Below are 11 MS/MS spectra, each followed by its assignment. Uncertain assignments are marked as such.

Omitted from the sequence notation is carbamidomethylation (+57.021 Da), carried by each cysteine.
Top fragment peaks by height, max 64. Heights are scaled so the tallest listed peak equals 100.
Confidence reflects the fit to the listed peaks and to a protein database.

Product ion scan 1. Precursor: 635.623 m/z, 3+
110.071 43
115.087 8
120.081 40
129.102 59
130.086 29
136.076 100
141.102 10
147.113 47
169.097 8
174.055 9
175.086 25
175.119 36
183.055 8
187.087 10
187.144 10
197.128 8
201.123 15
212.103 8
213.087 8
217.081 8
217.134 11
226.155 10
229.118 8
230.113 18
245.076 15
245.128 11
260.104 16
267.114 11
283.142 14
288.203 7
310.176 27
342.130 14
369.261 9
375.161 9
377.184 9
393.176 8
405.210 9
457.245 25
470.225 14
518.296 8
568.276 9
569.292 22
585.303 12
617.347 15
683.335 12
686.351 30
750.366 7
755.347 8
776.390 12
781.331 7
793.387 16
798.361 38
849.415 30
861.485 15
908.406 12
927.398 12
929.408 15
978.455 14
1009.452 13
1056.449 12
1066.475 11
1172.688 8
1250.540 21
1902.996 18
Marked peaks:
136.076: Y immonium
129.102: y1-18
147.113: y1
120.081: F immonium
798.361: b7
686.351: y5
849.415: y6
130.086: y1-17
310.176: y2
457.245: y3
569.292: b5
230.113: internal TQ
245.076: internal N(deam)E
201.123: internal EV-28
978.455: y7
470.225: b4
342.130: internal PN(deam)E
927.398: b8
683.335: b6
585.303: y4
1056.449: b9
226.155: b2
377.184: internal TQF
568.276: y4-17
212.103: internal TQ-18
213.087: internal PN(deam)
217.081: internal N(deam)E-28
229.118: internal EV
393.176: internal YTQ
781.331: b7-17
Ranked matches:
1) KPN(deam)EVNDEEYTQFYK - 0.95
Modifications: deamidation on N3 | Observed mass: 1903.847 Da

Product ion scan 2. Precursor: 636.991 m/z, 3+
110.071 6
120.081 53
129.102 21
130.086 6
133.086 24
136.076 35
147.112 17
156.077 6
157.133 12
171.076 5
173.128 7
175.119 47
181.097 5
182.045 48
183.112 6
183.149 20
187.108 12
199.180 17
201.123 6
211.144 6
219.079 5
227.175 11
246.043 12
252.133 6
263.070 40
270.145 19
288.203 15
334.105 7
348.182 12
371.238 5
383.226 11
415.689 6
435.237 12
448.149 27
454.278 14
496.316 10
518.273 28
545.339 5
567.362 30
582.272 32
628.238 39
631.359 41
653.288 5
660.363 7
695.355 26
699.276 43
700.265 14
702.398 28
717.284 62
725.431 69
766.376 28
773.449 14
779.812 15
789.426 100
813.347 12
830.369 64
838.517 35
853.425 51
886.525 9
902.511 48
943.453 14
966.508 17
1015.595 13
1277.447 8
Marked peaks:
830.369: b8
717.284: b7
853.425: y7
175.119: y1
699.276: b7-18
263.070: b2
628.238: b6-18
582.272: y4
766.376: b8-64
448.149: b4
695.355: y5
270.145: internal PTA
966.508: y8
288.203: y2
700.265: b7-17
943.453: b9
348.182: y5^2+
813.347: b8-17
383.226: internal PTAL
334.105: b3
252.133: internal PTA-18
653.288: b7-64
Ranked matches:
1) DM(ox)ANPTALLLSAIM(diox)MLR - 0.70
2) DM(ox)ANPTALLLSAIMM(diox)LR - 0.20
Observed mass: 1907.951 Da

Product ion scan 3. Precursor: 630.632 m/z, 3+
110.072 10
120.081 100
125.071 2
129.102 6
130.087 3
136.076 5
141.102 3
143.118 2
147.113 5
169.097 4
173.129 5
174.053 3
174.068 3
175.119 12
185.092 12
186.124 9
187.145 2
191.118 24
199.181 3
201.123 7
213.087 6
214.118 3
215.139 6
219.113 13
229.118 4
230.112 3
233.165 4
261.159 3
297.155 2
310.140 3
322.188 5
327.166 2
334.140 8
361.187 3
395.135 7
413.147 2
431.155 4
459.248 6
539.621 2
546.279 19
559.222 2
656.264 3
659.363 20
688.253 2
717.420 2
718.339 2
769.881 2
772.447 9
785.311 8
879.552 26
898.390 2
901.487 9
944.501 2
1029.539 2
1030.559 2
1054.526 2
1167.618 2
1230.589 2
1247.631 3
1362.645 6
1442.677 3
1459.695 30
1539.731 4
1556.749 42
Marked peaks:
120.081: F immonium
1556.749: y12
1459.695: y11
191.118: a2
659.363: y5
546.279: y4
219.113: b2
175.119: y1
185.092: internal DP-28
110.072: H immonium
772.447: y6
901.487: y7
785.311: internal PPDW(diox)QE
334.140: b3
201.123: internal LS
1362.645: y10
459.248: y3
213.087: internal DP
322.188: y2
173.129: internal LS-28
1539.731: y12-17
431.155: internal PDW(diox)
310.140: internal DPP
1442.677: y11-17
656.264: internal PPDW(diox)Q
1029.539: y8
688.253: internal PDW(diox)QE
1230.589: y9-17
Ranked matches:
1) FADPPDW(diox)QEILSHFR - 0.90
Modifications: dioxidation on W7 | Observed mass: 1888.874 Da

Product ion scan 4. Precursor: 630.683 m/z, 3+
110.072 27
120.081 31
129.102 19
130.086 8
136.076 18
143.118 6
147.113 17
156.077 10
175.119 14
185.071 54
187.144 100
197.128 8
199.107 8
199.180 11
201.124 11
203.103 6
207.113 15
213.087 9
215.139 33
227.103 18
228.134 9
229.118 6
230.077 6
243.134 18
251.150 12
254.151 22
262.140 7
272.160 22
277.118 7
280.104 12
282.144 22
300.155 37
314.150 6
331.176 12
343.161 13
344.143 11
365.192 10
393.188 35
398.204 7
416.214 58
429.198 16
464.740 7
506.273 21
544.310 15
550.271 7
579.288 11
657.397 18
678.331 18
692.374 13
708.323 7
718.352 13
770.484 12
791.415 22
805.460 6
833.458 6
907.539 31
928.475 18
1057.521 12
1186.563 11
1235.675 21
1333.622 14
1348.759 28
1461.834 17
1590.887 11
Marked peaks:
416.214: y4
300.155: b3
907.539: y8
1348.759: y12
110.072: H immonium
282.144: b3-18
272.160: a3
1235.675: y11
129.102: y1-18
657.397: y6
1461.834: y13
147.113: y1
429.198: b4
544.310: y5
343.161: internal IND
770.484: y7
1590.887: y14
130.086: y1-17
398.204: y4-18
262.140: y2
Ranked matches:
1) (fo)-GTIEIINDVHILKPGDK - 0.80
Observed mass: 1889.027 Da

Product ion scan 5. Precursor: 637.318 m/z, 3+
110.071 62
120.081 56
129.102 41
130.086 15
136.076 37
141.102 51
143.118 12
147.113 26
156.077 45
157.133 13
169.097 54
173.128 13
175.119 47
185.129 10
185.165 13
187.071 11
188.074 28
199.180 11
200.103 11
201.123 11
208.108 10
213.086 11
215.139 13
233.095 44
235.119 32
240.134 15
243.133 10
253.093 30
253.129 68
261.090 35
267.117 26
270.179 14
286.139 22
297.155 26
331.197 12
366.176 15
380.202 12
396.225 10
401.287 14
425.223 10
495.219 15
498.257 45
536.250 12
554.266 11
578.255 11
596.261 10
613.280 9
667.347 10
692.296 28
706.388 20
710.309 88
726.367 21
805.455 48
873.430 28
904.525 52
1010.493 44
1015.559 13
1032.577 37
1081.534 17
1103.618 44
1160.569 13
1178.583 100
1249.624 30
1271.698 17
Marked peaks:
1178.583: y9
110.071: H immonium
120.081: F immonium
175.119: y1
498.257: y3
233.095: a2
1010.493: y7
261.090: b2
1249.624: y10
873.430: y6
286.139: internal EGV
726.367: y5
1081.534: y8
240.134: internal APA
366.176: internal LDH
270.179: internal GVL
1160.569: y9-18
596.261: y4-17
613.280: y4
Ranked matches:
1) MEEGVLAPAHFLDHWR selected as M+2 - 0.90
Modifications: none | Protein match: E3 ubiquitin-protein ligase (LOC118271145, A0A9R0EW96) | Observed mass: 1908.932 Da (M+2 peak)

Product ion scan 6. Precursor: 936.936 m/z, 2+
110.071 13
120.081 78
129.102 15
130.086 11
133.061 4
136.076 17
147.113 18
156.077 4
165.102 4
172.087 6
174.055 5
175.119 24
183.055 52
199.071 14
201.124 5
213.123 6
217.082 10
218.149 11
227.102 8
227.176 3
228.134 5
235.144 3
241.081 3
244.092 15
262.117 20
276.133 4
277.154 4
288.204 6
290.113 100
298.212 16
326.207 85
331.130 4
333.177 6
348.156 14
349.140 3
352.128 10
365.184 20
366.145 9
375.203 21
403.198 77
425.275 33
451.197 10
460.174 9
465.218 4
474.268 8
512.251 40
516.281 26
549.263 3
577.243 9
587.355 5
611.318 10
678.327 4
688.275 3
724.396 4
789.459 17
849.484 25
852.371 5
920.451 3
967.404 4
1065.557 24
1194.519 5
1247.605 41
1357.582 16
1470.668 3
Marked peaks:
290.113: b2
120.081: F immonium
403.198: b3
516.281: b4
375.203: a3
262.117: a2
147.113: y1
136.076: Y immonium
1357.582: y11
244.092: internal QD
129.102: y1-18
130.086: y1-17
218.149: y2
577.243: y5
333.177: y3
228.134: internal VQ
852.371: y7
1194.519: y10
201.124: y2-17
967.404: y8
276.133: internal FQ
277.154: internal IY
688.275: y6-17
227.176: internal LI
1470.668: y12
Ranked matches:
1) (fo)-NFLIYVQDFQEDDAK - 0.90
Modifications: formylation on the N-terminus | Observed mass: 1871.857 Da

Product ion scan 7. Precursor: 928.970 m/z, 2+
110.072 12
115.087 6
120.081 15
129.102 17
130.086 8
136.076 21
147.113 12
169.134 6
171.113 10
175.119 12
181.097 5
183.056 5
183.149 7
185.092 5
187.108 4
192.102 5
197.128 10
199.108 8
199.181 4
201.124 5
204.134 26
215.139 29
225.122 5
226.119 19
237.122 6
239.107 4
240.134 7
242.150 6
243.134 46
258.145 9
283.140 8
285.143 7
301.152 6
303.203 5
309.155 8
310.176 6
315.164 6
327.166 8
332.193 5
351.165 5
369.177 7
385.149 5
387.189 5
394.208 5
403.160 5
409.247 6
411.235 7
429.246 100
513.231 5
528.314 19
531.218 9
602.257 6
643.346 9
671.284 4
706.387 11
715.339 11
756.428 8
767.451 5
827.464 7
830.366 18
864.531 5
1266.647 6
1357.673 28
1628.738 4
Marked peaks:
429.246: y4
243.134: b2
215.139: a2
1357.673: y12
204.134: y2
226.119: internal PQ
528.314: y5
129.102: y1-18
147.113: y1
715.339: internal PSW(diox)QAL
197.128: internal VP
171.113: internal LG
531.218: internal PSW(diox)Q
258.145: internal LGS
643.346: y6
756.428: y7
283.140: internal PQG
130.086: y1-17
240.134: internal LGS-18
411.235: y4-18
827.464: y8
602.257: internal PSW(diox)QA
315.164: y3-17
169.134: internal VP-28
385.149: internal PSW(diox)-18
387.189: internal ELGS
403.160: internal PSW(diox)
225.122: b2-18
332.193: y3
185.092: internal SP
187.108: y2-17
Ranked matches:
1) IELGSPSW(diox)QALDVPQGK - 0.85
Modifications: dioxidation on W8 | Observed mass: 1855.925 Da

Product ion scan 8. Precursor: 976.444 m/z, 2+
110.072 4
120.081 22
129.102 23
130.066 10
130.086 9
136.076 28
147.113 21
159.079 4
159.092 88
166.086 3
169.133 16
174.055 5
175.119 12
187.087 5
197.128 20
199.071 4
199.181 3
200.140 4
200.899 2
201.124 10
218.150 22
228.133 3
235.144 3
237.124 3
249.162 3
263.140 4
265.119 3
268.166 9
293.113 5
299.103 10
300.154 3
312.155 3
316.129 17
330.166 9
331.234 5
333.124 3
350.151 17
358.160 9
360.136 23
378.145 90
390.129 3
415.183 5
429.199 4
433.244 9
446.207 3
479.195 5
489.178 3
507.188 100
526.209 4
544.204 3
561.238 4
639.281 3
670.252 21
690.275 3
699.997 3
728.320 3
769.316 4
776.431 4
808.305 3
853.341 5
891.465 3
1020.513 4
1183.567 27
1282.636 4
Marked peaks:
507.188: b3
378.145: b2
159.092: W immonium
136.076: Y immonium
1183.567: y10
360.136: b2-18
129.102: y1-18
218.150: y2
670.252: b4
147.113: y1
350.151: a2
316.129: internal WE
201.124: y2-17
130.086: y1-17
479.195: a3
331.234: y3
293.113: internal EY
776.431: y7
1020.513: y9
769.316: b5
263.140: internal YV
1282.636: y11
200.140: y2-18
891.465: y8
265.119: internal EY-28
446.207: internal SMNL
489.178: b3-18
333.124: internal SMN
228.133: internal NL
235.144: internal YV-28
Ranked matches:
1) (fo)-YWEYVYEDSMNLIAK - 0.85
Modifications: formylation on the N-terminus | Protein match: Citrate synthase (LOC118262833, A0A2H1VNY9) | Observed mass: 1950.873 Da

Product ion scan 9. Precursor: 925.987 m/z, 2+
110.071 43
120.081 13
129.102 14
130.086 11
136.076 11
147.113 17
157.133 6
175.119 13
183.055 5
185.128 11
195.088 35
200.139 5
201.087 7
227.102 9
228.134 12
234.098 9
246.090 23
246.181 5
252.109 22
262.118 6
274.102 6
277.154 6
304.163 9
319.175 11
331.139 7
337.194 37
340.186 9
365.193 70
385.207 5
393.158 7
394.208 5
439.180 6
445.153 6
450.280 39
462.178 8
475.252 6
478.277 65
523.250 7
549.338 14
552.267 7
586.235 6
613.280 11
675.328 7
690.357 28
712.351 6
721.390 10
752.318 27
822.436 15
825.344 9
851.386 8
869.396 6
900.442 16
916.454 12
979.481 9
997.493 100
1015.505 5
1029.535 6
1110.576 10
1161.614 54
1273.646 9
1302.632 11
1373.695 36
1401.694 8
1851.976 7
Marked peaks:
365.193: b4
478.277: b5
1161.614: y10
110.071: H immonium
450.280: a5
1373.695: y12
195.088: b2
690.357: b7
252.109: b3
147.113: y1
822.436: y7
549.338: y4
129.102: y1-18
916.454: b9
228.134: internal GGL
1302.632: b13
319.175: y2-18
613.280: internal PEITGD
130.086: y1-17
721.390: y6
227.102: internal PE
340.186: internal PEI
234.098: b3-18
304.163: internal LW(kyn)
1401.694: b14
552.267: internal PDPEI
439.180: internal PDPE
1029.535: b10
274.102: internal TGD
394.208: b8^2+
385.207: b8-18^2+
Ranked matches:
1) HGGLLPDPEITGDVLW(kyn)K - 0.90
Modifications: oxidation to kynurenine on W16 | Observed mass: 1849.959 Da

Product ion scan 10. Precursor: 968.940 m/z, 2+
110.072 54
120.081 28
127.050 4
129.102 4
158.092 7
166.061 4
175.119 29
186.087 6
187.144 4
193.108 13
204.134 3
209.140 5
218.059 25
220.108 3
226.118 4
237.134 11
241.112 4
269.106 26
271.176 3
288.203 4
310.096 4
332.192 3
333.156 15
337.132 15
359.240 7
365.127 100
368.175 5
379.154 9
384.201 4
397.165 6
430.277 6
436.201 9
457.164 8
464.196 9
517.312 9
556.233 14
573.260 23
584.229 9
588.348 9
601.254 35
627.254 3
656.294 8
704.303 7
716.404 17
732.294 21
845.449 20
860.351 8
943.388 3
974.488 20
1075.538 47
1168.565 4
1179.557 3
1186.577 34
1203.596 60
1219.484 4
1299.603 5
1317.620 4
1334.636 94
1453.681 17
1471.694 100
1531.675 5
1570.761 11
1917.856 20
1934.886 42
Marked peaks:
1471.694: y13
365.127: b3
1334.636: y12
1203.596: y11
110.072: H immonium
1075.538: y10
1934.886: parent
601.254: b5
1186.577: y11-17
175.119: y1
120.081: F immonium
269.106: internal HM
218.059: b2
573.260: a5
732.294: b6
974.488: y9
845.449: y8
1453.681: y13-18
716.404: y7
337.132: a3
1570.761: y14
237.134: internal VH
517.312: y5
588.348: y6
464.196: b4
436.201: a4
860.351: b7
704.303: a6
158.092: y1-17
359.240: y3
430.277: y4
397.165: internal HMQ
368.175: internal VHM
209.140: internal VH-28
241.112: internal HM-28
1317.620: y12-17
1219.484: b10
288.203: y2
384.201: internal FVH
271.176: y2-17
943.388: b8-18
Ranked matches:
1) CGFVHMQTEEQASAAIR selected as M+2 - 0.90
Modifications: only the fixed ones | Protein match: RNA-binding protein 4.1 isoform X1 (LOC118275408, A0A2H1V535) | Observed mass: 1935.865 Da (M+2 peak)

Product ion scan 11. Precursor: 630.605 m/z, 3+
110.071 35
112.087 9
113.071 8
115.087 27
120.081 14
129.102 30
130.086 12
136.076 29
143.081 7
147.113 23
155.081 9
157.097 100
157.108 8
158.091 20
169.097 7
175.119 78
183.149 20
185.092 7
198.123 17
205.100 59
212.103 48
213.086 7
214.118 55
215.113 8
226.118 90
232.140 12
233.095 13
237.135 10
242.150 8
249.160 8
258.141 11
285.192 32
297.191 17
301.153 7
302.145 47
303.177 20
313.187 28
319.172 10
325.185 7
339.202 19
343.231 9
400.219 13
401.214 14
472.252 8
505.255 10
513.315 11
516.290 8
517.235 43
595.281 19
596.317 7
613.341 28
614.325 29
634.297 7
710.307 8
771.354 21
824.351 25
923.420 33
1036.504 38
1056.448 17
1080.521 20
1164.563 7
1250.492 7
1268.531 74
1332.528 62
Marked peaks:
175.119: y1
1268.531: y11-64
1332.528: y11
205.100: a2
212.103: internal GGP
110.071: H immonium
771.354: y6
158.091: y1-17
303.177: y2
1056.448: y9-64
233.095: b2
505.255: y4
112.087: R-17 immonium
157.108: y1-18
325.185: internal GGPL
634.297: y5
Ranked matches:
1) TMGGPLPDM(ox)SDHEAMQR selected as M+1 - 0.90
Modifications: oxidation on M9 | Protein match: Mitochondrial import receptor subunit TOM20 homolog (LOC118276916, A0A2H1WSJ2) | Observed mass: 1888.793 Da (M+1 peak)

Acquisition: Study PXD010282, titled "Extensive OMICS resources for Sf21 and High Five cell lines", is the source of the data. The study's record names Spodoptera frugiperda and Trichoplusia ni. Proteins were subjected to digestion with trypsin. Processing: isotope clusters collapsed and converted to charge 1; other peaks left as measured.